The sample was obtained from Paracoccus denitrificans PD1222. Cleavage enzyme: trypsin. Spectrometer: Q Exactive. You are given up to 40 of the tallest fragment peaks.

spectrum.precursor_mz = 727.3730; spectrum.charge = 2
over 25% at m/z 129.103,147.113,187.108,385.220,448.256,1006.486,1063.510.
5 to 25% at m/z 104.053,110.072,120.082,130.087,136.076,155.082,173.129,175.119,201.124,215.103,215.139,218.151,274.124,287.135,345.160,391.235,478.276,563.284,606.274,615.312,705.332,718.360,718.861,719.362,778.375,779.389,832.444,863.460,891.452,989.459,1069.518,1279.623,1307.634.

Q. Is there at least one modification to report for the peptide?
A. No reportable modification.

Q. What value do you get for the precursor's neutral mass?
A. Evaluating 2 × (m/z − 1.00728) gives 1452.731 Da.

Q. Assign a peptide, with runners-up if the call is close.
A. RIDTEYLDGPFK (99%)

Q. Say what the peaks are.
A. 147.113 y1; 391.235 y3; 448.256 y4; 563.284 y5; 1069.518 y9; 385.220 b3; 615.312 b5; 778.375 b6; 891.452 b7; 1006.486 b8; 1063.510 b9; 1307.634 b11; 129.103 y1-H2O; 130.087 y1-NH3; 1279.623 y11-H2O; 989.459 b8-NH3; 863.460 a7; 718.360 p-H2O²⁺; 718.861 p-NH3²⁺; 155.082 internal GP; 120.082 imm F; 136.076 imm Y; 719.362 p-NH3²⁺ 13C

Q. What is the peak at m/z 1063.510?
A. Peak m/z 1063.510 -> b9: the first 9 residues (RIDTEYLDG), charge 1+.

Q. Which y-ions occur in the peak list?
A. y1, y3, y4, y5 and y9.

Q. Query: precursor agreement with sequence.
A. +4.5 ppm, based on a calculated m/z of 727.3697.

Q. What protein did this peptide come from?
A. Cyclase/dehydrase (Pden_3870, A1B8U2), residues 79 to 90.